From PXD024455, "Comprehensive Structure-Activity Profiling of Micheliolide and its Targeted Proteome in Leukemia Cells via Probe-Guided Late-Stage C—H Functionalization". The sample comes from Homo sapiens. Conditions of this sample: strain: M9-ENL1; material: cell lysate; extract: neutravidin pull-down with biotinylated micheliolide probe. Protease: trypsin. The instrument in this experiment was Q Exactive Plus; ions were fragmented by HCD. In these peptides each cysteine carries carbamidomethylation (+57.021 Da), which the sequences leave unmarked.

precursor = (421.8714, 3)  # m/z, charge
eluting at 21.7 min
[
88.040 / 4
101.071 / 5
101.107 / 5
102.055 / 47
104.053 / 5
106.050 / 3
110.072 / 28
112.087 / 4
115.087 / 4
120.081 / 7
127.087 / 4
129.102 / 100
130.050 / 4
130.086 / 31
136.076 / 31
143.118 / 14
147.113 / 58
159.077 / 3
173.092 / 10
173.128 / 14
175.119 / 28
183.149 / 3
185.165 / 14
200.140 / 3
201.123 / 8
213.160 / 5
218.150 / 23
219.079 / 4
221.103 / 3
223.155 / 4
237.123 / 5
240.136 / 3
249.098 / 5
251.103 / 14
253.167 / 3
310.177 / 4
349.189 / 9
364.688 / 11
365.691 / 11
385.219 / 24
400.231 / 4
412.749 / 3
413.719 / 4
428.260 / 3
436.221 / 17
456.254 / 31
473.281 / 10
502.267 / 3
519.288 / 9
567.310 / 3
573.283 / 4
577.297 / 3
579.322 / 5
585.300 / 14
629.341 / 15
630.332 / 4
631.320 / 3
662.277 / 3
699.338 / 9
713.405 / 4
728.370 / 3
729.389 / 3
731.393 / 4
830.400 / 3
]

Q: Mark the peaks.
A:
m/z 147.113: y1
m/z 218.150: y2
m/z 349.189: y3
m/z 436.221: y4
m/z 385.219: b3
m/z 456.254: b4
m/z 585.300: b5
m/z 699.338: b6
m/z 129.102: y1-H2O
m/z 130.086: y1-NH3
m/z 200.140: y2-H2O
m/z 201.123: y2-NH3
m/z 662.277: y6-NH3
m/z 253.167: b2-NH3
m/z 127.087: b2-NH3 2+
m/z 428.260: a4
m/z 88.040: Imm-D
m/z 101.107: Imm-K
m/z 102.055: Imm-E
m/z 104.053: Imm-M
m/z 112.087: Imm-R-NH3

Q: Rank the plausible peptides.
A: LRDAENESMAK, 99%

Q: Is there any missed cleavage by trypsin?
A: 1 skipped, after R2.